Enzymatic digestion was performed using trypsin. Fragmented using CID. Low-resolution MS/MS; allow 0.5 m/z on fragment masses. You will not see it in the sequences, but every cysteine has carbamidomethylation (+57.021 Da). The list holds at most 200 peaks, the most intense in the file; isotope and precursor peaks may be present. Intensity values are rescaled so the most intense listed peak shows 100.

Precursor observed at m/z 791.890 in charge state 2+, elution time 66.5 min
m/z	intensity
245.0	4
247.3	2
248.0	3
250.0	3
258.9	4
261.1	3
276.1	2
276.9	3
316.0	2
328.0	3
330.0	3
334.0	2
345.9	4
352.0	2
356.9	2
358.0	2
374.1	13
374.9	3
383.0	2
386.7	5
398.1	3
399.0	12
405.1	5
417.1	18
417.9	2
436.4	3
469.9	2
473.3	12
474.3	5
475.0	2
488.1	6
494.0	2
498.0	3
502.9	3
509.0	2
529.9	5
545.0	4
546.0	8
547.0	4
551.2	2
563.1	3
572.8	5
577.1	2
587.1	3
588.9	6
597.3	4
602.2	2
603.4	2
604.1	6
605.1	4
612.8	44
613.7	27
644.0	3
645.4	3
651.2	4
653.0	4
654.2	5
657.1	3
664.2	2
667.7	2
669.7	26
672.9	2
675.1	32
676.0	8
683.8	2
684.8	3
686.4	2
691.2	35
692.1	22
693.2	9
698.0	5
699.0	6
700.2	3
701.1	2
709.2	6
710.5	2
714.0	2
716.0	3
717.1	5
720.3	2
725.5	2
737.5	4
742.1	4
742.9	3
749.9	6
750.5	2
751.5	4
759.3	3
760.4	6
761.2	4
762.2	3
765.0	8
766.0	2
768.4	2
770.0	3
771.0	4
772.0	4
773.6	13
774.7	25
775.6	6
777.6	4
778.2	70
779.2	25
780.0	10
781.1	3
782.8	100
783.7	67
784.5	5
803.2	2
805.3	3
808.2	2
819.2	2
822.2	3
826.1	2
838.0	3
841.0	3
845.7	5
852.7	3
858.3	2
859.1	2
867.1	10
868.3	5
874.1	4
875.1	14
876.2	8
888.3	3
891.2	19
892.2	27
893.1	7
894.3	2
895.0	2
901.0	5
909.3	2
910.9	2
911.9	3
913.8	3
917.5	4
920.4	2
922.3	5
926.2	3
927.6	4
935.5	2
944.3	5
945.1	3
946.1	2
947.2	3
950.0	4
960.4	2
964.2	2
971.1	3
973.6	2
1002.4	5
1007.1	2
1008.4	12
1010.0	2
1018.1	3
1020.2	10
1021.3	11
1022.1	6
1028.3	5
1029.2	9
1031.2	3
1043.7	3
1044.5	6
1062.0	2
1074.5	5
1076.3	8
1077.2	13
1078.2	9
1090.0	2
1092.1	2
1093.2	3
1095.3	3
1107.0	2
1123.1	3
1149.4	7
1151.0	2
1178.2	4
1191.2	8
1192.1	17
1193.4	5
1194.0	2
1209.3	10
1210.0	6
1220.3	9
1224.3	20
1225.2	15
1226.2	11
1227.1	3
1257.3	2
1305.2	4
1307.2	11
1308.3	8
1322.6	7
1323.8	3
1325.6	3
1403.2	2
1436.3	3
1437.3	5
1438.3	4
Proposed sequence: QFSAEEISSMVLNK
Estimated confidence: high
Mods: none
Explained intensity: 36%
Residues the ladder does not order: Q1-S3, N13-K14
Explained peaks: y2 261.1 | y3 374.1 | y4 473.3 | y5 604.1 | y6 691.2 | y7 778.2 | y8 891.2 | y9 1020.2 | y10 1149.4 | y11 1220.3 | b5 563.1 | b7 805.3 | b8 892.2 | b11 1209.3 | b12 1322.6 | y9-H2O 1002.4 | b2-NH3 258.9 | b3-NH3 345.9 | b4-NH3 417.1 | b5-H2O 545.0 | b5-NH3 546.0 | b6-NH3 675.1 | b8-NH3 875.1 | a2 248.0 | p-H2O^2+ 782.8 | y3 M+1 374.9 | b4-NH3 M+1 417.9 | y4 M+1 474.3 | b5-NH3 M+1 547.0 | b6-NH3 M+1 676.0 | y7 M+1 779.2 | b8-NH3 M+1 876.2 | b8 M+1 893.1